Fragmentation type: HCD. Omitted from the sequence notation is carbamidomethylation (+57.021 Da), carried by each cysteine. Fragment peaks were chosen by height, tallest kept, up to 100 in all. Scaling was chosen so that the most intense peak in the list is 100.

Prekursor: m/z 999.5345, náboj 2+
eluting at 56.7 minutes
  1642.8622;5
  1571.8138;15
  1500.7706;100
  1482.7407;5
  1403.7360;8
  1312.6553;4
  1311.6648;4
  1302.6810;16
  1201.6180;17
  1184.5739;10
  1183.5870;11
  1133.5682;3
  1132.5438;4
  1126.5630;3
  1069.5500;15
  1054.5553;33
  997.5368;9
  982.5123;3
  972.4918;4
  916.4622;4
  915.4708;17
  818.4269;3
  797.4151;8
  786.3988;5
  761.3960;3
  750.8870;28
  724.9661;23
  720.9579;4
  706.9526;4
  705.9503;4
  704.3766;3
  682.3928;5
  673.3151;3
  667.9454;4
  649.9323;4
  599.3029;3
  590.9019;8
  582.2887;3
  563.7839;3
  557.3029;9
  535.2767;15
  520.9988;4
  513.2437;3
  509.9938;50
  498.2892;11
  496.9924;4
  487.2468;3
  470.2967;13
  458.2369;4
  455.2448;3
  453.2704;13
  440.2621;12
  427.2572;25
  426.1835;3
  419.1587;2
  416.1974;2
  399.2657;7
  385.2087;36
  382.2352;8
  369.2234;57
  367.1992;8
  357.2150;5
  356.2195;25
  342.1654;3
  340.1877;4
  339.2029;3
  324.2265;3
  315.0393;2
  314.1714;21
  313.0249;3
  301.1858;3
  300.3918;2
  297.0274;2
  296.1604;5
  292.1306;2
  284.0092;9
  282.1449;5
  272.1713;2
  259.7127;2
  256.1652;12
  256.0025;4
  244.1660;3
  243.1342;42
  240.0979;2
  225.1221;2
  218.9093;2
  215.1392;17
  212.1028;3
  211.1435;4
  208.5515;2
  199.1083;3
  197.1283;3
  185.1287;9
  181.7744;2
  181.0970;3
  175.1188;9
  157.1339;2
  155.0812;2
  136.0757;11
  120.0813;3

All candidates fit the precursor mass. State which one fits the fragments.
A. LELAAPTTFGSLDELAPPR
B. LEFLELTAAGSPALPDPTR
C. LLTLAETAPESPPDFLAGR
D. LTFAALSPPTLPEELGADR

The answer is A, LELAAPTTFGSLDELAPPR. Matched b and y fragment ions: 20 for A, 2 for B, 1 for C and 3 for D.

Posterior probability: 0.99
Peak identities: F immonium = 120.0813, internal-LA-CO = 157.1339, y(1) = 175.1188, internal-PT-H2O = 181.0970, internal-LA = 185.1287, internal-PT = 199.1083, a(2) = 215.1392, b(2)-H2O = 225.1221, b(2) = 243.1342, internal-LAA = 256.1652, y(2) = 272.1713, internal-FGS = 292.1306, internal-ELA-H2O = 296.1604, internal-ELA = 314.1714, b(3) = 356.2195, y(3) = 369.2234, internal-ELAA = 385.2087, b(4) = 427.2572, y(4) = 440.2621, a(5) = 470.2967, b(5) = 498.2892, y(6) = 682.3928, y(14)++ = 750.8870, y(15)++ = 786.3988, y(7) = 797.4151, y(9) = 997.5368, y(10) = 1054.5553, y(11)-H2O = 1183.5870, y(11)-NH3 = 1184.5739, y(11) = 1201.6180, y(12) = 1302.6810, y(13) = 1403.7360, y(14)-H2O = 1482.7407, y(14) = 1500.7706, y(15) = 1571.8138, y(16) = 1642.8622